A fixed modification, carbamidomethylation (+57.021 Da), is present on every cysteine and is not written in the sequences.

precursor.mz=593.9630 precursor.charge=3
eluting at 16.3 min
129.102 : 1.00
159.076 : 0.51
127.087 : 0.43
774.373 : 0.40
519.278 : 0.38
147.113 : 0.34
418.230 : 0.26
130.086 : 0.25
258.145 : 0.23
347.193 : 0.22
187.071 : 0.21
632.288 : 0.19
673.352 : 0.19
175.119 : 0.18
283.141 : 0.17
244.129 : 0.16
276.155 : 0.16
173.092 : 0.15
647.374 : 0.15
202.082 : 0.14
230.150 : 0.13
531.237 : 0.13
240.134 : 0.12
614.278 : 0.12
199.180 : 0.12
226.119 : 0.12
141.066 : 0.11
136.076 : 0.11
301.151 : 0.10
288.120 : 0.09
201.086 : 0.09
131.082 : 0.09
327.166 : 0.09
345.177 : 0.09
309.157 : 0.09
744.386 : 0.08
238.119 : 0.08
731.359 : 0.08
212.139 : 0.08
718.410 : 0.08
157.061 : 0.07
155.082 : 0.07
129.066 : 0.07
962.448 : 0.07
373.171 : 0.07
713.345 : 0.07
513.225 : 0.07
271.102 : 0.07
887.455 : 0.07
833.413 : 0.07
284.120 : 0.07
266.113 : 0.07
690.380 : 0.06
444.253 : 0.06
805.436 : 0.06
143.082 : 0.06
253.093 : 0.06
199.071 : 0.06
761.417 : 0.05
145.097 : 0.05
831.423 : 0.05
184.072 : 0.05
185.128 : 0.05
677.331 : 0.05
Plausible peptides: {"DATKDTVSNSAK(+43.01)TAAEK": "90%"}
PTMs: carbamylation on K12
Chemical formula: C71H122N22O31
Theoretical neutral mass: 1778.8646 Da
Error: +1.4 ppm
Order taken from the database: D1-A2, K4-D5, S8-S10
Peak annotations: {"y1+": 147.113, "y2+": 276.155, "y3+": 347.193, "y4+": 418.230, "y5+": 519.278, "y6+": 690.380, "y7+": 761.417, "b2+": 187.071, "b3+": 288.120, "b5+": 531.237, "b6+": 632.288, "b7+": 731.359, "y1-H2O+": 129.102, "y1-NH3+": 130.086, "y2-H2O+": 258.145, "y6-NH3+": 673.352, "y7-NH3+": 744.386, "y8-NH3+": 831.423, "b5-H2O+": 513.225, "b6-H2O+": 614.278, "b7-H2O+": 713.345, "a2+": 159.076, "int. AA": 143.082, "int. AT-CO": 145.097, "int. AT-H2O": 155.082, "int. AT": 173.092, "int. SN-H2O": 184.072, "int. AE": 201.086, "int. SN": 202.082, "int. TK-H2O": 212.139, "int. TK": 230.150, "int. KD": 244.129, "int. VSN-H2O": 283.141, "int. VSN": 301.151, "int. TKD-H2O": 327.166, "int. TKD": 345.177, "int. TAAE": 373.171}

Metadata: enzyme=trypsin. The method of fragmentation was HCD.